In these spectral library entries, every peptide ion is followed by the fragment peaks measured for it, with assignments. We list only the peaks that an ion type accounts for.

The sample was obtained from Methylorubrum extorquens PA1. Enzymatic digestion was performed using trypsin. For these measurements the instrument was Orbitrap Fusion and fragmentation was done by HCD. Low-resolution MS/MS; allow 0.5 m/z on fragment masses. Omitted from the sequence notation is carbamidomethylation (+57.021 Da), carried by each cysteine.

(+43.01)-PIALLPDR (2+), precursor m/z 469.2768
113.20	32	a1
141.09	92	b1
157.21	2	y1-18
175.18	35	y1
226.15	30	a2
254.04	81	b2
290.22	2	y2
325.12	69	b3
369.16	3	y3-18
370.21	17	y3-17
371.23	3	y3-17 isotope
387.18	45	y3
388.18	9	y3 isotope
438.26	7	b4
483.23	5	y4-17
500.31	59	y4
501.32	9	y4 isotope
613.41	72	y5
614.38	15	y5 isotope
684.52	100	y6
685.50	18	y6 isotope
797.55	9	y7
798.52	3	y7 isotope
Match probability: 90%